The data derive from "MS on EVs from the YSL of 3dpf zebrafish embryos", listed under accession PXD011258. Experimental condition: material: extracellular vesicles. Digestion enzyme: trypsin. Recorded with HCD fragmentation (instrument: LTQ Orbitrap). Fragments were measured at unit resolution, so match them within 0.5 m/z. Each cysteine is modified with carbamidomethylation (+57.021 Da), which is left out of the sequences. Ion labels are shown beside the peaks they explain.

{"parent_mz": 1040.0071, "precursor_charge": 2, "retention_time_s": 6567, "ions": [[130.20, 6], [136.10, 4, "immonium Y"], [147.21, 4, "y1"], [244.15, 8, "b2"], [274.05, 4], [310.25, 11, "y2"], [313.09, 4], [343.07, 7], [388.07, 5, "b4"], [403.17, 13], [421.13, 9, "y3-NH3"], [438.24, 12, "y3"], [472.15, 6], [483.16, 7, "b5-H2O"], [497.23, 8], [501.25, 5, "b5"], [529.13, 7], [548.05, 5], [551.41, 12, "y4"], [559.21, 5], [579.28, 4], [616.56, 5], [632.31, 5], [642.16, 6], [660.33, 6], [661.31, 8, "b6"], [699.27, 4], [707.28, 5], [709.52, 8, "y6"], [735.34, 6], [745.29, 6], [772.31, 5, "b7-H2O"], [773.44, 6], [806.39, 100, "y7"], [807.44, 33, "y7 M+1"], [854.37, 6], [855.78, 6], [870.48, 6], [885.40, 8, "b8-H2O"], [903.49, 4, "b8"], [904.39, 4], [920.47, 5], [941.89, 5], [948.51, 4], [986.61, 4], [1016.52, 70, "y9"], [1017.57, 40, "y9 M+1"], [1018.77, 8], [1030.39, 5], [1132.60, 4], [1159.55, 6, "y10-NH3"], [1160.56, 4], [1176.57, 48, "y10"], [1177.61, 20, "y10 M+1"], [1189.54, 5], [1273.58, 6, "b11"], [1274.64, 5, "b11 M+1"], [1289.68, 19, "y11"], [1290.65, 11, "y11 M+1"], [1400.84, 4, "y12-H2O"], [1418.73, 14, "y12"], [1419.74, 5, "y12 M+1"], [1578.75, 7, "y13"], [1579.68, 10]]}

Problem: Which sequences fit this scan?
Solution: GWGSLCELCPLPGTIQYK [almost certain]

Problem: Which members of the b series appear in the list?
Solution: b2, b4, b5, b6, b8 and b11.

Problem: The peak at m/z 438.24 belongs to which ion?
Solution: That's y3 at m/z 438.24, in other words the last 3 residues (QYK), charge 1+.

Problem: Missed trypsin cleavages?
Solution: None were missed.